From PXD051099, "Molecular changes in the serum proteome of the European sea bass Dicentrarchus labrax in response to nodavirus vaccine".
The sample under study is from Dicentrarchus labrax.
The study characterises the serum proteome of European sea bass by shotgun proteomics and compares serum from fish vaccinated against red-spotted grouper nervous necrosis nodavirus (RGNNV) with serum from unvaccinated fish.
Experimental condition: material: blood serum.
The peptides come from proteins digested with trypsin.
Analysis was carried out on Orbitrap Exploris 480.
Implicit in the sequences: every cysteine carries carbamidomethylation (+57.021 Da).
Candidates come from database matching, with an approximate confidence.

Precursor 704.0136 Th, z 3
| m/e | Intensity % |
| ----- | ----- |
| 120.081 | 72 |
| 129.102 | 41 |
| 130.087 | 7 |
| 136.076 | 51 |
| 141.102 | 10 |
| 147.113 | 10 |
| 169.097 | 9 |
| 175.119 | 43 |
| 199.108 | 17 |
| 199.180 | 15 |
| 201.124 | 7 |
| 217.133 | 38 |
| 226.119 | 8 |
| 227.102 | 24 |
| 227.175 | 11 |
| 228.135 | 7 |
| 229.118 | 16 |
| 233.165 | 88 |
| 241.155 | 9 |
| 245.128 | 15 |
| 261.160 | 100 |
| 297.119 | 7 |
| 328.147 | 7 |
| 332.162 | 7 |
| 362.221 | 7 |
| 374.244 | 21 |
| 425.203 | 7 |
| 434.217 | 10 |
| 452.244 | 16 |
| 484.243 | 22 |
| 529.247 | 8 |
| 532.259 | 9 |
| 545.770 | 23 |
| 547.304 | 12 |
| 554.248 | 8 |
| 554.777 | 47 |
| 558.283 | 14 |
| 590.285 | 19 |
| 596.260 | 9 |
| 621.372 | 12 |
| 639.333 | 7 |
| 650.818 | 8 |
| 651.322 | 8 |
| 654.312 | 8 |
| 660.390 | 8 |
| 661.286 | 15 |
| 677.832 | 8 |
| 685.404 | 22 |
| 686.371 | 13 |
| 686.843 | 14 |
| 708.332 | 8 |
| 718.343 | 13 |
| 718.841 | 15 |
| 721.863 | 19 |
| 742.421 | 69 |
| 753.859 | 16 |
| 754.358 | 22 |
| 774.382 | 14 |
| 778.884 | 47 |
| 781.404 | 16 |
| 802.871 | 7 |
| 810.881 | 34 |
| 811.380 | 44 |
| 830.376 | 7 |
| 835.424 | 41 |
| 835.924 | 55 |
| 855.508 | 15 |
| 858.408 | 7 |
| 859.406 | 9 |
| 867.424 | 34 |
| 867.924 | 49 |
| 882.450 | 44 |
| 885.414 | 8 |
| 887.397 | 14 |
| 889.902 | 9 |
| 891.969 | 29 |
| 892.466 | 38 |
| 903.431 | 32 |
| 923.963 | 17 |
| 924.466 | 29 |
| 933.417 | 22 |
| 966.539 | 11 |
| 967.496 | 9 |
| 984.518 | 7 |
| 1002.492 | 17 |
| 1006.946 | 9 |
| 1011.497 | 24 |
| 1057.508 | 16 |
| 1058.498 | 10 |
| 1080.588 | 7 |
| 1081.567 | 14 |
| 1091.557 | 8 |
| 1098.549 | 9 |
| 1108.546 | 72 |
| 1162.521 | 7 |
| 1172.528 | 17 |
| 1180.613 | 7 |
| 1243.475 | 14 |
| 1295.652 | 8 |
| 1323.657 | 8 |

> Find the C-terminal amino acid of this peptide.
Arginine, written R.

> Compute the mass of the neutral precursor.
It is 2109.019 Da, since (m/z − 1.00728) × 3 gives that value.

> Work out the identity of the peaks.
175.12 y(1) +R, 621.37 y(5), 781.40 y(6) +C, 882.45 y(7) +T, 1011.50 y(8) +Q(deam), 1108.55 y(9) +P, 554.78 y(9)++, 532.26 b(5), 774.38 b(7) +EI, 903.43 b(8) +E, 1002.49 b(9) +V, 545.77 y(9)-H2O++, 885.41 b(8)-H2O, 120.08 Imm-F

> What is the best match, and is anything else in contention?
GSCKVEIEVPQ(deam)TCSFIVR
Reliability: confident, 99%